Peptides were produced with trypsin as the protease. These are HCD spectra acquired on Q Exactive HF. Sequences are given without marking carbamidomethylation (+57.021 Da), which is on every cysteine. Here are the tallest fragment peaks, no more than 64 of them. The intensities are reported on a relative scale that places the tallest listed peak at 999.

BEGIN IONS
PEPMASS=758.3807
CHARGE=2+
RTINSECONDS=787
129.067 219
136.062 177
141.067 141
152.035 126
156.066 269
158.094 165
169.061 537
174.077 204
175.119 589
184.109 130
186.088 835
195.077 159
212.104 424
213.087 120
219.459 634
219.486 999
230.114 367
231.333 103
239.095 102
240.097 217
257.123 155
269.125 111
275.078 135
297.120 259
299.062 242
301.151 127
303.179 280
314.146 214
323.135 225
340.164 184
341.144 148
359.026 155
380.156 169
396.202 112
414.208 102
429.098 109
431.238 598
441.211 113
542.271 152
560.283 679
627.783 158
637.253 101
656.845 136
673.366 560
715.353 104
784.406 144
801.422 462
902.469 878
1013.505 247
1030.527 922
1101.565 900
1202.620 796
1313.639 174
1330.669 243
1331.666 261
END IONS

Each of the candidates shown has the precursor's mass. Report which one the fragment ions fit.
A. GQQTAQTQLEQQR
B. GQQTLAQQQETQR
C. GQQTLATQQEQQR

A (GQQTAQTQLEQQR).

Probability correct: 0.99
Peaks accounted for: 158.094 is a2, 169.061 is b2-NH3, 175.119 is y1, 186.088 is b2, 212.104 is int(QT-H2O), 230.114 is int(QT), 257.123 is int(QQ), 297.120 is b3-NH3, 301.151 is int(QTA), 303.179 is y2, 314.146 is b3, 414.208 is y3-NH3, 431.238 is y3, 542.271 is y4-H2O, 560.283 is y4, 656.845 is y11-H2O²⁺, 673.366 is y5, 784.406 is y6-NH3, 801.422 is y6, 902.469 is y7, 1013.505 is y8-NH3, 1030.527 is y8, 1101.565 is y9, 1202.620 is y10, 1313.639 is y11-NH3, 1330.669 is y11, 1331.666 is y11+i